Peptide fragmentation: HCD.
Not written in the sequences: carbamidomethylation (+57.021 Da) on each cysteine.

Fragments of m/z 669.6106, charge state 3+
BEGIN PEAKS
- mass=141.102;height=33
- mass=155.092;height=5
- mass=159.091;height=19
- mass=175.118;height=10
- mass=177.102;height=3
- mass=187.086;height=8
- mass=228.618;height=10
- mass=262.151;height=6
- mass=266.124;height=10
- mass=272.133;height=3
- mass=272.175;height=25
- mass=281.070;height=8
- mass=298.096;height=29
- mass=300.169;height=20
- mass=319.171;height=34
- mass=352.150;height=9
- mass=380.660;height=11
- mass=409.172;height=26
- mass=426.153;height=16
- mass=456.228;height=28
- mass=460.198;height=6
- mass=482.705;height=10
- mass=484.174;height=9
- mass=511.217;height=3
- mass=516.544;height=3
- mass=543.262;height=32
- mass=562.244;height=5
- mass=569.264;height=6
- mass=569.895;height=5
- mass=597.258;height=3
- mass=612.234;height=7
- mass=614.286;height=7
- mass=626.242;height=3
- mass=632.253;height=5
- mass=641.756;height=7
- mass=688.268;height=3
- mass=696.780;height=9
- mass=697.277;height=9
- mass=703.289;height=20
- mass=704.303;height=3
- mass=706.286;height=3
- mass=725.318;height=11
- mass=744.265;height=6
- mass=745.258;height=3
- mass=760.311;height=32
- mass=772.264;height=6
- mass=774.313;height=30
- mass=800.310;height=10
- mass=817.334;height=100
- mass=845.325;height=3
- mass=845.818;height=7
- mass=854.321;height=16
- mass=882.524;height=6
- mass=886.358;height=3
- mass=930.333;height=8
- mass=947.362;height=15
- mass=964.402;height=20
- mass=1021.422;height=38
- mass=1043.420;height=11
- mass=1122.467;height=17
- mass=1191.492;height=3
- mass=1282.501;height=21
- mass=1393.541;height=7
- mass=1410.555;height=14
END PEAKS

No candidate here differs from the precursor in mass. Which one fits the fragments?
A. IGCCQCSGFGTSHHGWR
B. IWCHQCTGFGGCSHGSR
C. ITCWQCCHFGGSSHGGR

It's B: IWCHQCTGFGGCSHGSR.

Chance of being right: 0.99
Ions assigned: imm(W) 159.091, y1 175.118, y4^2+ 228.618, y2 262.151, int HQ 266.124, y5^2+ 272.133, a2 272.175, int CH 298.096, b2 300.169, y3 319.171, y6^2+ 352.150, y7^2+ 380.660, y8^2+ 409.172, int CHQ 426.153, y4 456.228, b3 460.198, y9^2+ 482.705, int WCH 484.174, y10^2+ 511.217, y14^3+ 516.544, y5 543.262, a4 569.264, b4 597.258, int WCHQ 612.234, y12^2+ 641.756, y13-H2O^2+ 696.780, y13-NH3^2+ 697.277, y6 703.289, b5 725.318, y7 760.311, y14^2+ 774.313, y8-NH3 800.310, y8 817.334, y15-H2O^2+ 845.325, y15-NH3^2+ 845.818, y15^2+ 854.321, y16^2+ 947.362, y9 964.402, y10 1021.422, b8 1043.420, y11 1122.467, y12 1282.501, y13-NH3 1393.541, y13 1410.555